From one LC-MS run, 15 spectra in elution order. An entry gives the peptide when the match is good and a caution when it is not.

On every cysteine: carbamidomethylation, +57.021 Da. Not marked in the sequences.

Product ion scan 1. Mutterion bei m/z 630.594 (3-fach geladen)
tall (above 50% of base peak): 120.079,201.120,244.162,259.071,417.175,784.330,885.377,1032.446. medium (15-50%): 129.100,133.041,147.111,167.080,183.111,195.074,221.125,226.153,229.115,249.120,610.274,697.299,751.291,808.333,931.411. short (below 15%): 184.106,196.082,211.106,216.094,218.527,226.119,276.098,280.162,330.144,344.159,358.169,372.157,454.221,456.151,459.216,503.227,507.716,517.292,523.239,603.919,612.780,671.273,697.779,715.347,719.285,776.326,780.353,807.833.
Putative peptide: QM[Oxidation]ICCCNKM[Oxidation]DATTPK
Match confidence: 90%
PTMs: oxidation on M2 and oxidation on M9 | Molecular formula: C72H124N22O27S5 | Backbone bonds with an ion: 7 of 14
What each peak is: 244.162: y2, 259.071: b2-NH3, 129.100: y1-H2O, 751.291: y12(2+), 133.041: immonium C(cam), 226.153: y2-H2O, 147.111: y1, 808.333: y13(2+)+i, 807.833: y13(2+), 372.157: b3-NH3, 276.098: b2, 517.292: y5, 671.273: y11(2+), 454.221: y8(2+)
Likely also present: EVFTSSSSSSSR [z=2] - 229.115: b2, 523.239: y5, 610.274: y6, 697.299: y7, 784.330: y8, 885.377: y9, 1032.446: y10

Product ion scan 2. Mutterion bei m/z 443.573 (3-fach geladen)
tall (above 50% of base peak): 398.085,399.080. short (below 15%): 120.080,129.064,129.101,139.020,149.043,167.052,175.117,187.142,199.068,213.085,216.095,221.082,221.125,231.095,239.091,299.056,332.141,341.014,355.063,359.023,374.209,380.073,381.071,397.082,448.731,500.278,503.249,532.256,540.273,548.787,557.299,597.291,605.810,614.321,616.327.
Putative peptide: TNNLNRLEAQR
Match confidence: 90%
PTMs: none | Molecular formula: C53H93N21O19 | Backbone bonds with an ion: 7 of 10
What each peak is: 557.299: y9(2+), 614.321: y10(2+), 175.117: y1, 216.095: b2, 605.810: y10-NH3(2+), 500.278: y8(2+), 374.209: y3, 503.249: y4, 548.787: y9-NH3(2+), 616.327: y5, 199.068: b2-NH3

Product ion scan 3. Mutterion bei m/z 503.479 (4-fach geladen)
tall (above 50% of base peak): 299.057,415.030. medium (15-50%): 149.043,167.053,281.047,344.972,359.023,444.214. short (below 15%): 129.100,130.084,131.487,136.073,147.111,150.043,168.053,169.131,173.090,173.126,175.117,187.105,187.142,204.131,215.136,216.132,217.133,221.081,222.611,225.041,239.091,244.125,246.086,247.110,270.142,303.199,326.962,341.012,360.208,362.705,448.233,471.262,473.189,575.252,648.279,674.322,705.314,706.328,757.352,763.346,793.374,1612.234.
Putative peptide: IMNDKDEESKM[Oxidation]VMPGDR
Match confidence: 65%
Also possible: IM[Oxidation]NDKDEESKMVMPGDR (20%)
What each peak is for the leading candidate: 444.214: y4, 217.133: a2, 175.117: y1, 674.322: y6, 575.252: y5, 222.611: y4(2+), 757.352: y7-CH4SO

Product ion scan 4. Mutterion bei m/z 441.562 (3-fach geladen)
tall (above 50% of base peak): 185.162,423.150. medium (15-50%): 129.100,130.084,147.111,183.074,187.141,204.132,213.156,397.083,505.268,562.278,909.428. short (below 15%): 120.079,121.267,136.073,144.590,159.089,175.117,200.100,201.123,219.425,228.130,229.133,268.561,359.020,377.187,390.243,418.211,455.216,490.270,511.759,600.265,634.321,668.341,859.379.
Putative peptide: AQTLSDRFAEGK
Match confidence: 90%
PTMs: none | Molecular formula: C56H91N17O20 | Backbone bonds with an ion: 5 of 11
What each peak is: 129.100: y1-H2O, 204.132: y2, 562.278: y10(2+), 909.428: y8, 130.084: y1-NH3, 183.074: b2-NH3, 147.111: y1, 455.216: y8(2+), 511.759: y9(2+), 200.100: b2, 120.079: immonium F

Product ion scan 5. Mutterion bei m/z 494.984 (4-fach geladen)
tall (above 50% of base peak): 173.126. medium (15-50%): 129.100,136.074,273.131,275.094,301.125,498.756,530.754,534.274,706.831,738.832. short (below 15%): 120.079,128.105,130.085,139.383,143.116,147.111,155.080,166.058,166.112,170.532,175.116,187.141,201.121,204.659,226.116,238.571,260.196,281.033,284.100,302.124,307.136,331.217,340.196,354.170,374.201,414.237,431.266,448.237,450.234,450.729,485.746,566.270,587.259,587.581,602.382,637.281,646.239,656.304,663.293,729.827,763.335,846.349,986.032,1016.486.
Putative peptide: SLYHTEDAPQEM[Oxidation]VERR
Match confidence: 90%
PTMs: oxidation on M12 | Molecular formula: C82H129N25O30S | Backbone bonds with an ion: 6 of 15
What each peak is: 173.126: a2, 136.074: immonium Y, 706.831: y12-CH4SO(2+), 498.756: y8-CH4SO(2+), 738.832: y12(2+), 530.754: y8(2+), 534.274: y9-CH4SO(2+), 175.116: y1, 201.121: b2, 166.112: y2(2+), 331.217: y2, 846.349: b7, 729.827: y12-H2O(2+), 566.270: y9(2+), 354.170: y8(3+)

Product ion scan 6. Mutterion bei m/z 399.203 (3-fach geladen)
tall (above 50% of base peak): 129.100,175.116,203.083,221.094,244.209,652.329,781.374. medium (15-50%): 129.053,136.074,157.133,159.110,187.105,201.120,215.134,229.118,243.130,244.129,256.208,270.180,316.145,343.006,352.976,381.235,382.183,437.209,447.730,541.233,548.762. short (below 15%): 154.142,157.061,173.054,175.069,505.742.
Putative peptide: VSDLESKFDR
Match confidence: 99%
PTMs: none | Molecular formula: C51H82N14O19 | Backbone bonds with an ion: 7 of 9
What each peak is: 652.329: y5, 781.374: y6, 175.116: y1, 437.209: y3, 382.183: y6-H2O(2+), 187.105: b2, 159.110: a2, 548.762: y9(2+), 316.145: internal SDL, 447.730: y7(2+)

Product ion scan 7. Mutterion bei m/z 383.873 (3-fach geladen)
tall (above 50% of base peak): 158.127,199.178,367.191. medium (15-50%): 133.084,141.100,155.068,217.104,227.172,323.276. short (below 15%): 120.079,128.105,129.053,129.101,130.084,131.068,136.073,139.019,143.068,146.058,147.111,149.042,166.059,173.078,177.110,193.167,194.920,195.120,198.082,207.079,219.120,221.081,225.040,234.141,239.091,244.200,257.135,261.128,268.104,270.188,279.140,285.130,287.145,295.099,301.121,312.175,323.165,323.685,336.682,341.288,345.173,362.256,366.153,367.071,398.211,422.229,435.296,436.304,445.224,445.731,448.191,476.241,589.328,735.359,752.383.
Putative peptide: LFHYLNQSK
Match confidence: 90%
PTMs: none | Molecular formula: C54H80N14O14 | Backbone bonds with an ion: 6 of 8
What each peak is: 136.073: immonium Y, 752.383: y6, 129.101: y1-H2O, 476.241: y4, 147.111: y1, 398.211: b3, 120.079: immonium F, 234.141: y2, 445.224: y7(2+), 345.173: y3-NH3, 589.328: y5, 130.084: y1-NH3, 735.359: y6-NH3

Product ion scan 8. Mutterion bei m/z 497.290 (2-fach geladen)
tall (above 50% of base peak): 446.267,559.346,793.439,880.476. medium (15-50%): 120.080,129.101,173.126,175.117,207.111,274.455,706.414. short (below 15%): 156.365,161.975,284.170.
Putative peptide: ISSFITAVR
Match confidence: 99%
PTMs: none | Molecular formula: C45H76N12O13 | Backbone bonds with an ion: 6 of 8
What each peak is: 880.476: y8, 793.439: y7, 446.267: y4, 559.346: y5, 173.126: a2, 120.080: immonium F, 175.117: y1, 706.414: y6

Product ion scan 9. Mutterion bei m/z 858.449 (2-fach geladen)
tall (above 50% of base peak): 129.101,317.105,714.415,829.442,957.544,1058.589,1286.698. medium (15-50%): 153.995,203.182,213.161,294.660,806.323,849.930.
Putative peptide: SDNIDLTKDNLALQR
Match confidence: 90%
PTMs: none | Molecular formula: C71H122N22O27 | Backbone bonds with an ion: 6 of 14
What each peak is: 1058.589: y9, 714.415: y6, 957.544: y8, 317.105: b3, 829.442: y7, 1286.698: y11, 849.930: p-NH3(2+)

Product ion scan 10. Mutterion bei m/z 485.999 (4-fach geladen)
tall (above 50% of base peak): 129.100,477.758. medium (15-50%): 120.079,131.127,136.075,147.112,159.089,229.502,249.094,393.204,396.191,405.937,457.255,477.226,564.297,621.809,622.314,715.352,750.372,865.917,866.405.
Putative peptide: LPGSSAWDVDKGNPWRR
Match confidence: 90%
PTMs: none | Molecular formula: C86H129N27O25 | Backbone bonds with an ion: 6 of 16
What each peak is: 159.089: immonium W, 564.297: y9(2+), 457.255: y7(2+), 621.809: y10(2+), 750.372: y12(2+), 865.917: y15(2+), 393.204: y6(2+)

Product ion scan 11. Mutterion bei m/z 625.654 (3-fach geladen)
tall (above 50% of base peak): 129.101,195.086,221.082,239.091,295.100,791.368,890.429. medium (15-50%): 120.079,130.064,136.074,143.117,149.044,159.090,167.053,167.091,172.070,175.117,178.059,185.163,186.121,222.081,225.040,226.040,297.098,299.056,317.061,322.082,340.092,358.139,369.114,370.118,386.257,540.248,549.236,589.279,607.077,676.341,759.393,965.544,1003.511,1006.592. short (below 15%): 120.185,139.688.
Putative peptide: GHYTVGKEIVDLCLDR
Match confidence: 90%
PTMs: only the fixed ones | Molecular formula: C81H131N23O26S | Backbone bonds with an ion: 7 of 15
What each peak is: 195.086: b2, 890.429: y7, 791.368: y6, 676.341: y5, 136.074: immonium Y, 175.117: y1, 167.091: a2, 1003.511: y8, 759.393: y13(2+), 540.248: b5-H2O

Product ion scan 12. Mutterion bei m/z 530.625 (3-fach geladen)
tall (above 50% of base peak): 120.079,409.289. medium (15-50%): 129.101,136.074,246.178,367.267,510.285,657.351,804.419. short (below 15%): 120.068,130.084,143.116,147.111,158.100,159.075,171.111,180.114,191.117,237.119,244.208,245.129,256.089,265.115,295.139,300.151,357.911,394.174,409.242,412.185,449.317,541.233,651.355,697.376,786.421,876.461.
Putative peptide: LKIGESSAFFTYVK
Match confidence: 90%
PTMs: none | Molecular formula: C76H116N16O21 | Backbone bonds with an ion: 6 of 13
What each peak is: 120.079: immonium F, 129.101: y1-H2O, 657.351: y5, 510.285: y4, 136.074: immonium Y, 246.178: y2, 804.419: y6, 143.116: internal IG-CO, 265.115: internal TY, 147.111: y1, 130.084: y1-NH3, 786.421: b8, 409.242: y3, 697.376: b7-H2O, 159.075: internal SA, 237.119: internal TY-CO, 300.151: internal IGE, 171.111: internal IG, 295.139: internal FF

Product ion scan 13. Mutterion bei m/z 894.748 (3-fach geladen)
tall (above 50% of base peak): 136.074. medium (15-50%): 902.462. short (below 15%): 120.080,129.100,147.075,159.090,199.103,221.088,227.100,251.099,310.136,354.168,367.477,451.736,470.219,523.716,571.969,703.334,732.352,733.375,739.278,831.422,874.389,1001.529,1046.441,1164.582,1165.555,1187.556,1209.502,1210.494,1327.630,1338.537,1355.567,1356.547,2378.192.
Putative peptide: KFGGNEVVAVYYPEDKFEQGDYGA
Match confidence: 90%
PTMs: none | Molecular formula: C123H172N28O40 | Backbone bonds with an ion: 9 of 23
What each peak is: 136.074: immonium Y, 902.462: b9, 1001.529: b10, 1355.567: y12, 831.422: b8, 1164.582: b11, 147.075: y2, 310.136: y3, 451.736: b9(2+), 1338.537: y12-NH3, 470.219: internal PEDK, 199.103: internal PE-CO, 221.088: internal YG, 227.100: internal PE, 120.080: immonium F, 732.352: b7, 739.278: y7

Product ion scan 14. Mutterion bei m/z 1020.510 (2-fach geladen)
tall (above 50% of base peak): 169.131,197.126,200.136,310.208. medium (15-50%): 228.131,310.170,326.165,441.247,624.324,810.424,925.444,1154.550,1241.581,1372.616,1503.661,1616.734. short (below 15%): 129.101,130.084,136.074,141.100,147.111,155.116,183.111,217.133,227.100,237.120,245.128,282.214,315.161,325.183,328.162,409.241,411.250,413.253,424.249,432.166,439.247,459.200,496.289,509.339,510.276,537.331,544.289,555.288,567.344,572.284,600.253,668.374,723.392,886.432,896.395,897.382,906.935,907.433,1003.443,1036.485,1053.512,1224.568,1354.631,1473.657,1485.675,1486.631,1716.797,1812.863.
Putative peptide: NIPVIMMSTQDSVNTVYK
Match confidence: 99%
PTMs: none | Molecular formula: C88H146N22O29S2 | Backbone bonds with an ion: 15 of 17
What each peak is: 197.126: internal PV, 200.136: a2, 310.208: internal IPV, 169.131: internal PV-CO, 1241.581: y11, 1372.616: y12, 1503.661: y13, 441.247: internal PVIM, 228.131: b2, 1154.550: y10, 624.324: y5, 1616.734: y14, 310.170: y2, 925.444: y8, 810.424: y7, 129.101: y1-H2O, 424.249: b4, 1053.512: y9, 1812.863: y16, 572.284: internal PVIMM, 325.183: b3, 537.331: b5, 245.128: internal IM, 907.433: y8-H2O, 723.392: y6, 217.133: internal IM-CO, 147.111: y1, 409.241: y3, 136.074: immonium Y, 509.339: a5, 1224.568: y11-NH3, 906.935: y16(2+), 886.432: b8, 130.084: y1-NH3, 1036.485: y9-NH3, 432.166: internal STQD, 315.161: internal VNT, 1486.631: y13-NH3, 668.374: b6

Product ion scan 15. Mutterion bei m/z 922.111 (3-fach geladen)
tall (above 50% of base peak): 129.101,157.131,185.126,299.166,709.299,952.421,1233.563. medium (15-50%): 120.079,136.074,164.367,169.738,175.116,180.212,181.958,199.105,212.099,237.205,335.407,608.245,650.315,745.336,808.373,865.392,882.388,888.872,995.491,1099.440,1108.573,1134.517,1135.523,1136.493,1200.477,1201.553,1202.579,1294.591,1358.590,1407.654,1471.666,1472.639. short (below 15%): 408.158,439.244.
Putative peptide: LANPTFGDLNHLISATM[Oxidation]SGVTCCLR
Match confidence: 90%
PTMs: oxidation on M17 | Molecular formula: C116H190N34O38S3 | Backbone bonds with an ion: 12 of 24
What each peak is: 185.126: b2, 952.421: y8, 157.131: a2, 709.299: y5, 1233.563: y22(2+), 299.166: b3, 1358.590: y12, 865.392: y7, 175.116: y1, 1471.666: y13, 1407.654: y13-CH4SO, 808.373: y6, 120.079: immonium F, 608.245: y4, 199.105: internal PT, 212.099: internal NP, 1134.517: y20(2+), 1099.440: y9

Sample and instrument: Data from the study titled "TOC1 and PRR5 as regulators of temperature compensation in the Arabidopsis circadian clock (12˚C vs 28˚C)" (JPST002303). The biological material was derived from Arabidopsis thaliana. The digest was prepared with trypsin. Fragmentation: HCD; instrument: Orbitrap Exploris 480.